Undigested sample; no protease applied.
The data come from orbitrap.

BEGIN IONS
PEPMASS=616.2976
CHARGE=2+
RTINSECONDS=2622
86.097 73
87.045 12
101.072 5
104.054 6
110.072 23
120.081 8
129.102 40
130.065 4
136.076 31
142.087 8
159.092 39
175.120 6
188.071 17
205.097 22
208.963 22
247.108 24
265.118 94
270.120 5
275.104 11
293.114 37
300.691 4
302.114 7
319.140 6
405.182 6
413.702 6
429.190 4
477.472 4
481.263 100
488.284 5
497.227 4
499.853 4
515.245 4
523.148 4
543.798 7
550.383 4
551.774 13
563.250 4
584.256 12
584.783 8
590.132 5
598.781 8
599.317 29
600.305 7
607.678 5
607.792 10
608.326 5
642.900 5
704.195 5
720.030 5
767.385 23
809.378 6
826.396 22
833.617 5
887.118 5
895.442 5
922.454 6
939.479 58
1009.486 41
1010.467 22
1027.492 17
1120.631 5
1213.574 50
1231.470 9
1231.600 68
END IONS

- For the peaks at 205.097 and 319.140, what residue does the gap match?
  Delta = 114.043; match: asparagine (N) (residue mass 114.043).

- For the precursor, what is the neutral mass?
  Using (m/z − 1.00728) × 2, the mass is 1230.581 Da.

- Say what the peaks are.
  86.097 L/I immonium, 101.072 Q immonium, 110.072 H immonium, 136.076 Y immonium, 159.092 W immonium, 205.097 y1, 265.118 a2, 275.104 b2-18, 293.114 b2, 302.114 y2-17, 319.140 y2, 413.702 y6^2+, 429.190 y3-18, 551.774 y8^2+, 584.256 y4, 767.385 b6-18, 826.396 y6, 895.442 b7-18, 922.454 y7-17, 939.479 y7, 1009.486 b8-18, 1010.467 b8-17, 1027.492 b8

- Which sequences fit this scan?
  1. EYLNKHQNW | 0.99

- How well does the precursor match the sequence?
  The calculated m/z is 616.2964, so the error is +2.0 ppm.

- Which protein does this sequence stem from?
  Phosphatidylinositol 4-kinase alpha (PI4KA, P42356), residues 1082 to 1090.